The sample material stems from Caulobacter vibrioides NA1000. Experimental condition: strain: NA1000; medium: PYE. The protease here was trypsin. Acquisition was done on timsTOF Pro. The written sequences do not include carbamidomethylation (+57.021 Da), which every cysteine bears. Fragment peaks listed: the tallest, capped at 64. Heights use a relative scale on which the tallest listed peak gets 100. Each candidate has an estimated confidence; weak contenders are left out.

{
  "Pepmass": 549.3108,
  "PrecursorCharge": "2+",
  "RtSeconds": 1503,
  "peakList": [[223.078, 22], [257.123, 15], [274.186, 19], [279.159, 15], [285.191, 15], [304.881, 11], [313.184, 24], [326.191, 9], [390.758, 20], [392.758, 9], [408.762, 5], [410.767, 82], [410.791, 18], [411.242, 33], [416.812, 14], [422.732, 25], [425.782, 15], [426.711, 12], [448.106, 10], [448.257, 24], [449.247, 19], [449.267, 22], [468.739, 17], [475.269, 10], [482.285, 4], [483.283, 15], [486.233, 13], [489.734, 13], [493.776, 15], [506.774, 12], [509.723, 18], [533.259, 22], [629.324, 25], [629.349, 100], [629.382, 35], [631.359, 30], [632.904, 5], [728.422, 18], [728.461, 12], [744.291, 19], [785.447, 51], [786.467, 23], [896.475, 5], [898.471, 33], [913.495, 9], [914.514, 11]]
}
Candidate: LAQGVFAHVR
Probability correct: 0.99
Theoretical neutral mass: 1096.6142 Da; Mass error: -6.5 ppm; Bonds covered: 7 of 9; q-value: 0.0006; Order taken from the database: L1-A2, V9-R10
Assignments:
257.123  internal AQG
274.186  y_2
285.191  a_3
313.184  b_3
411.242  y_3
482.285  y_4
629.349  y_5
728.422  y_6
785.447  y_7
896.475  y_8-NH3
913.495  y_8